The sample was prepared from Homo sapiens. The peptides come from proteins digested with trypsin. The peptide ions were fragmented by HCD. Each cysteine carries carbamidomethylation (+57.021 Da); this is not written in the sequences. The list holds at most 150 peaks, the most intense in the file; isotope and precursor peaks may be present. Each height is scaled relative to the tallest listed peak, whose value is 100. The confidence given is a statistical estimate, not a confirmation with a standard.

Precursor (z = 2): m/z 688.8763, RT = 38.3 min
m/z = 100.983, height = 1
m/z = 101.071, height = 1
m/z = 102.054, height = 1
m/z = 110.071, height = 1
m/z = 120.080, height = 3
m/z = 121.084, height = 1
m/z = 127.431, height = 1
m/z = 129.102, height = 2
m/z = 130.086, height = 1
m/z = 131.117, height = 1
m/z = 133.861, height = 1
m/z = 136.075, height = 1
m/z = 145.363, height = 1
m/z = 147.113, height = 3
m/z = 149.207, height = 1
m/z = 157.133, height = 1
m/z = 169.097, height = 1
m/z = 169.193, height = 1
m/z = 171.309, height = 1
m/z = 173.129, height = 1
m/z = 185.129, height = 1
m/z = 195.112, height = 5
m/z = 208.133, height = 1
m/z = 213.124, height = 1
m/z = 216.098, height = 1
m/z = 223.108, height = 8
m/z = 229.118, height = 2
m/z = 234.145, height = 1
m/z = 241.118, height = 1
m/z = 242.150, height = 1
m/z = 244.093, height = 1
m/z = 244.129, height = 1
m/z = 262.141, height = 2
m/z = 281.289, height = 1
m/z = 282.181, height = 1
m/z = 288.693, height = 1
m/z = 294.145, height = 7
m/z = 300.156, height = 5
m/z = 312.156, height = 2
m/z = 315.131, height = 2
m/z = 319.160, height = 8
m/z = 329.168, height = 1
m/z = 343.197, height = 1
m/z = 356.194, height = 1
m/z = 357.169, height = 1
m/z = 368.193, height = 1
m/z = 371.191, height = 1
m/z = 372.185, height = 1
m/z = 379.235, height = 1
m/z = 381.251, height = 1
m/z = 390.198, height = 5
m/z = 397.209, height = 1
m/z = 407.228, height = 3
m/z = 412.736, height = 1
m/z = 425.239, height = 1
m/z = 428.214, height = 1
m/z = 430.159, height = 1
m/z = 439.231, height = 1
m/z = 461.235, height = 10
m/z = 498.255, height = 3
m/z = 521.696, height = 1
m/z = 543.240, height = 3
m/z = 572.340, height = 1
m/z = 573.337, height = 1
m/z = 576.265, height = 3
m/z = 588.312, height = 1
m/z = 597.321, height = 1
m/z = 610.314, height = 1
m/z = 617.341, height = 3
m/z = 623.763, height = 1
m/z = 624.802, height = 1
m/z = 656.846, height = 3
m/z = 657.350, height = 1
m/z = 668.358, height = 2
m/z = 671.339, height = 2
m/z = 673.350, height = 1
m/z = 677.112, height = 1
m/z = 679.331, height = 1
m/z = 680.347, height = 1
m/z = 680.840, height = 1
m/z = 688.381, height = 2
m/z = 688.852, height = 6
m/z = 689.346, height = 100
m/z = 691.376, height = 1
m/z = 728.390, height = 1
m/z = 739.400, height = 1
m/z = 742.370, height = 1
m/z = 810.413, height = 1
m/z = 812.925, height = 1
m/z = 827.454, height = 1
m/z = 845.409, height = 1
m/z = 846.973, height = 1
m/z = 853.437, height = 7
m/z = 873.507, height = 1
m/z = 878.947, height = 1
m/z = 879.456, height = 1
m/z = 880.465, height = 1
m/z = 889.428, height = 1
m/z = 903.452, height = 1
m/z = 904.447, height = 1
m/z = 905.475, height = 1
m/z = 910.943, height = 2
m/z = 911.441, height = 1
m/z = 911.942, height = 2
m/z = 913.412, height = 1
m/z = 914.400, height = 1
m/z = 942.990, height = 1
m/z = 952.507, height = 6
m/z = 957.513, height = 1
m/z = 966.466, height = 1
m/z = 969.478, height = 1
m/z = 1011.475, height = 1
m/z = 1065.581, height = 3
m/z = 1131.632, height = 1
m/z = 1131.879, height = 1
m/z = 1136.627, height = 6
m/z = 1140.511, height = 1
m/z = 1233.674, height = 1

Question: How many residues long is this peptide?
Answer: Length: 13 residues.

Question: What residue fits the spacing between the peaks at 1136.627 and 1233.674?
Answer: The residue matching the gap of 97.047 is proline (P), residue mass 97.053.

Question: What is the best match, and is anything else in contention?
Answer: [Acetyl]-TPALVNAAVTYSK
Probability correct: 99%
Alternative assignments: none found

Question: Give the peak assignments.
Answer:
- 147.113: y1
- 234.145: y2
- 397.209: y3
- 498.255: y4
- 597.321: y5
- 668.358: y6
- 739.400: y7
- 853.437: y8
- 952.507: y9
- 1065.581: y10
- 1136.627: y11
- 1233.674: y12
- 617.341: y12++
- 241.118: b2
- 312.156: b3
- 425.239: b4
- 129.102: y1-H2O
- 130.086: y1-NH3
- 223.108: b2-H2O
- 294.145: b3-H2O
- 407.228: b4-H2O
- 691.376: b7-H2O
- 213.124: a2
- 242.150: internal AAV
- 282.181: internal PAL
- 343.197: internal AAVT
- 356.194: internal VNAA
- 381.251: internal PALV
- 136.075: imm Y

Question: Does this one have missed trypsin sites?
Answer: No missed cleavages.